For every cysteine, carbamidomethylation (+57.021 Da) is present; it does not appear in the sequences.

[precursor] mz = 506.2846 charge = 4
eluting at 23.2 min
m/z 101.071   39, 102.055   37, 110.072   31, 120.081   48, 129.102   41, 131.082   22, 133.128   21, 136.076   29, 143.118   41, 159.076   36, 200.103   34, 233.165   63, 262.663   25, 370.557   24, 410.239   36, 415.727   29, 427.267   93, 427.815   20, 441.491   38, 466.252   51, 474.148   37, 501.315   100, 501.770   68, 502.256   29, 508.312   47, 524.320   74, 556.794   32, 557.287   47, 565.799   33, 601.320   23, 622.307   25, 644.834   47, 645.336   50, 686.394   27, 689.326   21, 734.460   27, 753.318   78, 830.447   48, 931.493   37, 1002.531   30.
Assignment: KVAQPPLSAQATGSGQPTRK (0.99)
Formula: C86H148N28O28
Error: +3.7 ppm
Neutral mass: 2021.109 Da
Peak assignments:
501.315,y4
686.394,y6
830.447,y8
415.727,y8++
931.493,y9
466.252,y9++
1002.531,y10
501.770,y10++
565.799,y11++
601.320,y12++
644.834,y13++
427.267,b4
524.320,b5
262.663,b5++
734.460,b7
129.102,y1-H2O
556.794,y11-H2O++
557.287,y11-NH3++
410.239,b4-NH3
131.082,int(SA-CO)
159.076,int(SA)
200.103,int(AQ)
101.071,imm. Q
645.336,y13++ isotope

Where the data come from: The origin of the sample is Homo sapiens. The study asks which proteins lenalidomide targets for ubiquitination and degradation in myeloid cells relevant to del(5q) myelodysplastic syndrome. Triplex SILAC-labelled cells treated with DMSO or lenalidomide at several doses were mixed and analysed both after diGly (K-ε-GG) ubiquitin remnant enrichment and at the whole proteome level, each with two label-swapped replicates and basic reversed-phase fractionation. The sample: extract: whole proteome; method: triplex SILAC (light/medium/heavy), basic reversed-phase fractionation, Q Exactive; silac mix: light lenalidomide 1 uM, medium lenalidomide 10 uM, heavy DMSO; fraction: 04. The sample was digested using trypsin. Fragmentation | HCD.